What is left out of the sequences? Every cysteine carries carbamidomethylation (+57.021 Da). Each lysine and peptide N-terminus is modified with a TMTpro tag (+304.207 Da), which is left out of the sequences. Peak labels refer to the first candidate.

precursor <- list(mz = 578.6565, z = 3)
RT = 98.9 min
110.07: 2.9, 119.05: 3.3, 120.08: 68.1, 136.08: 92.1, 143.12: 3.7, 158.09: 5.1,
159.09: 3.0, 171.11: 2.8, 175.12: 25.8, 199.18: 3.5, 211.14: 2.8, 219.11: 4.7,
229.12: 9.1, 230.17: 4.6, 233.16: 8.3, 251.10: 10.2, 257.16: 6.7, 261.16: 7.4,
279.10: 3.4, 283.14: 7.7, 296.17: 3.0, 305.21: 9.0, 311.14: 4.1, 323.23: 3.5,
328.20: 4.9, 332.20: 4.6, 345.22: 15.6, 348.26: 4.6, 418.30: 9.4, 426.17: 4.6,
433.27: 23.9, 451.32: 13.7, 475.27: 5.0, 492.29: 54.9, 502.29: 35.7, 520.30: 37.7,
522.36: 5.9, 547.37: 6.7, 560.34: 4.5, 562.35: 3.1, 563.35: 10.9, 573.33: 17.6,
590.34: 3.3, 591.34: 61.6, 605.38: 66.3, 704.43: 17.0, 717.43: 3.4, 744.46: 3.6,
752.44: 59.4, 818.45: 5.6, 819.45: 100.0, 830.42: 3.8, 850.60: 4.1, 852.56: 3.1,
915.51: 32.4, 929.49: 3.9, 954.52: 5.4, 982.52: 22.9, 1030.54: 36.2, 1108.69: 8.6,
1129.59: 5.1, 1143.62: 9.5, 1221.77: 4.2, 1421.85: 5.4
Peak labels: 120.08 = F immonium | 136.08 = Y immonium | 143.12 = AV-CO internal | 158.09 = y1-NH3 | 171.11 = AV internal | 175.12 = y1 | 219.11 = FA internal | 229.12 = LD internal | 233.16 = FL-CO internal | 251.10 = DY-CO internal | 257.16 = y2-NH3 | 261.16 = FL internal | 279.10 = DY internal | 283.14 = YF-CO internal | 305.21 = intact tag | 311.14 = YF internal | 328.20 = y3-NH3 | 332.20 = LFA internal | 345.22 = y3 | 426.17 = DYF internal | 433.27 = b1 | 475.27 = y4-NH3 | 492.29 = y4 | 502.29 = b2-H2O | 520.30 = b2 | 563.35 = a3 | 573.33 = b3-H2O | 591.34 = b3 | 605.38 = y5 | 704.43 = b4 | 752.44 = y6 | 819.45 = b5 | 915.51 = y7 | 954.52 = a6 | 982.52 = b6 | 1030.54 = y8 | 1129.59 = b7 | 1143.62 = y9
Proposed sequence: QSALDYFLFAVR [very strong, 99%]
Molecular formula: C76[13C]7H125N17[15N]2O21 | Theoretical neutral mass: 1732.9473 Da | Precursor error: +0.2 ppm | Explained intensity: 88% | Backbone bonds with an ion: 10 of 11 | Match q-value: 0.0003 | From protein: Opioid growth factor receptor (Ogfr, Q9QXY4) | Organism: Rattus norvegicus | Order taken from the database: A10-V11

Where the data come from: Origin (species): Rattus norvegicus. Conditions of this sample: material: hippocampus; time: young adult (8 weeks old at start); tmt mix: ethanol gavage and water gavage rats; fraction: 19. Proteolytic enzyme: trypsin. Instrument for these spectra: Q Exactive HF.